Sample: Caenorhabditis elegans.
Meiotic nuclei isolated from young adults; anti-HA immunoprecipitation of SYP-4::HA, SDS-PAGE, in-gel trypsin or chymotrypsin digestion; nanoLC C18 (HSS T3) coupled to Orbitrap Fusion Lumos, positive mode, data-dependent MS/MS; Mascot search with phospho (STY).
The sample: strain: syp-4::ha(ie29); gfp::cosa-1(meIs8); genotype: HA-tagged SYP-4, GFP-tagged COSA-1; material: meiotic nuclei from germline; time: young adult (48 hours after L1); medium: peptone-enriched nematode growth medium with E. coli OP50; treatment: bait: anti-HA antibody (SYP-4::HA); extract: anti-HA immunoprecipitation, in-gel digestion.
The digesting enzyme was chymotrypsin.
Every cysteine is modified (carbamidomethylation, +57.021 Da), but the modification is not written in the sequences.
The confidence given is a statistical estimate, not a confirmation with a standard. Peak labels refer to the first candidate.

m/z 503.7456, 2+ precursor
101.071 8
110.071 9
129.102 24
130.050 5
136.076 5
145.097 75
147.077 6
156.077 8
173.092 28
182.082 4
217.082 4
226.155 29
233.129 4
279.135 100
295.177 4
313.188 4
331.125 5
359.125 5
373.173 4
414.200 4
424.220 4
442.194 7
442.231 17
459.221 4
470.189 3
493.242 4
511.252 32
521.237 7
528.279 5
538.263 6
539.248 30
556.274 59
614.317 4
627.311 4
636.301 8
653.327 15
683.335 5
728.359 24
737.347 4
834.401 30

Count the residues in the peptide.
9 residues in total.

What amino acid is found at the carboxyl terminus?
That is tyrosine (Y).

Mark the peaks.
imm. Y at 136.076; a2 at 145.097; b2 at 173.092; y1 at 182.082; internal SE at 217.082; internal PK at 226.155; y2 at 279.135; internal PKS-H2O at 295.177; internal PKS at 313.188; internal SEN at 331.125; internal PKSE at 442.231; internal KSEN at 459.221; internal PKSEN at 556.274; b6 at 614.317; internal PKSENP at 653.327; b7 at 728.359; y6 at 737.347; y7 at 834.401

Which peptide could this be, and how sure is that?
TAPKSENPY 0.99

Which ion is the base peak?
m/z 279.135 = y2; the last 2 residues (PY), charge 1+.

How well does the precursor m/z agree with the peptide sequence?
Computed m/z 503.7456, giving -0.1 ppm error.